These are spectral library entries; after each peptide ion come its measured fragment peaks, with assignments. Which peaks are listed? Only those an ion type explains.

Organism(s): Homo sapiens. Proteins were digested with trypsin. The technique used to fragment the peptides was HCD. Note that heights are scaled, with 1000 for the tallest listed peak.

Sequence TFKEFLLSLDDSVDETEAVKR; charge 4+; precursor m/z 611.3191
[
102.055:292 [imm(E)]
120.081:818 [imm(F)]
171.113:104 [AV internal]
173.128:959 [LS-CO internal]
175.119:604 [y1+]
183.076:108 [EA-H2O internal]
183.112:137 [LS-H2O internal]
199.180:232 [LL-CO internal]
201.087:221 [EA internal]
201.123:485 [LS internal]
221.128:366 [a2+]
227.176:125 [LL internal]
229.118:103 [LD internal]
231.061:171 [DD internal]
249.123:105 [b2+]
300.085:229 [DDS-H2O internal]
303.214:190 [y2+]
316.150:135 [SLD internal]
318.093:206 [DDS internal]
473.321:198 [y4+]
474.242:197 [y8++]
518.295:207 [KEFL internal]
523.778:148 [y9++]
567.292:344 [y10++]
602.364:185 [y5+]
624.807:356 [y11++]
653.326:165 [b5+]
673.313:109 [y12-H2O++]
682.319:783 [y12++]
703.413:311 [y6+]
738.860:271 [y13++]
766.414:470 [b6+]
782.377:453 [y14++]
832.454:270 [y7+]
838.910:105 [y15++]
879.496:111 [b7+]
947.483:1000 [y8+]
1046.545:160 [y9+]
1133.580:106 [y10+]
]
Confidence: very high

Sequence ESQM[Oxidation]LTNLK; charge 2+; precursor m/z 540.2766
[
129.102:165 [y1-H2O+]
130.087:51 [y1-NH3+]
147.113:311 [y1+]
189.088:69 [a2+]
199.071:76 [b2-H2O+]
260.197:195 [y2+]
327.130:514 [b3-H2O+]
329.182:128 [LTN internal]
357.215:168 [y3-NH3+]
374.241:376 [y3+]
423.231:157 [y7-H2O++]
432.237:94 [y7++]
474.169:567 [b4-H2O+]
475.287:1000 [y4+]
588.374:878 [y5+]
735.411:495 [y6+]
846.435:113 [y7-NH3+]
]
Confidence: very high

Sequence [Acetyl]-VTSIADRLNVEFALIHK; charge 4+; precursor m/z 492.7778
[
102.055:401 [imm(E)]
110.071:350 [imm(H)]
114.091:1000 [a1+]
120.081:614 [imm(F)]
147.112:141 [y1+]
173.127:289 [SI-CO internal]
201.123:79 [SI internal]
215.138:295 [a2+]
225.123:155 [b2-H2O+]
243.133:355 [b2+]
266.160:174 [y2-H2O+]
284.172:720 [y2+]
312.152:182 [b3-H2O+]
397.258:107 [y3+]
506.774:330 [b9++]
510.339:259 [y4+]
581.380:340 [y5+]
728.442:320 [y6+]
763.432:301 [y13++]
763.931:359 [y13++ M+1]
857.494:173 [y7+]
1012.547:212 [b9+]
]
Confidence: very high

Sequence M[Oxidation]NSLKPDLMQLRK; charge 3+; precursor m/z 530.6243
[
129.103:857 [y1-H2O+]
213.088:214 [PD internal]
245.061:100 [b2-NH3+]
262.085:162 [b2+]
338.202:177 [y5++]
394.746:122 [y6++]
416.303:177 [y3+]
500.784:1000 [y8++]
509.290:235 [precursor-CH4SO+++]
524.951:201 [precursor-NH3+++]
544.361:911 [y4+]
564.835:112 [y9++]
664.893:414 [y11++]
675.396:491 [y5+]
788.477:438 [y6+]
1000.566:944 [y8+]
]
Confidence: very high